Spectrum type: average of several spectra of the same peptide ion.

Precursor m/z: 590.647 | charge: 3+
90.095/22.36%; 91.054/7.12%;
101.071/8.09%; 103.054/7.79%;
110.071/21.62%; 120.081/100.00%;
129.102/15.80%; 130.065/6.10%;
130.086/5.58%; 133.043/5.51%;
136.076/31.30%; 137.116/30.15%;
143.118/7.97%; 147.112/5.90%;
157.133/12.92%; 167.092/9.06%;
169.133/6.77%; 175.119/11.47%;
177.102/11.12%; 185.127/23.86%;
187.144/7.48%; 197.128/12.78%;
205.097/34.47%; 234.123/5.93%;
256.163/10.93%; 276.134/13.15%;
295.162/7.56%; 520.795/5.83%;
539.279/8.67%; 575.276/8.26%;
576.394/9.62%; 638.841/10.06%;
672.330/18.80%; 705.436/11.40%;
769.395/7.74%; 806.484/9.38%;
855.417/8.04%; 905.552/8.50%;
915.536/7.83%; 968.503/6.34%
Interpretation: NAREQLGLSQQAVAER (0.60)
Matched peaks: 175.119 y_1; 769.395 b_7; 520.795 y_10-H2O++; 101.071 Q immonium

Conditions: Material from Escherichia coli was analysed. Ion dissociation was performed by HCD.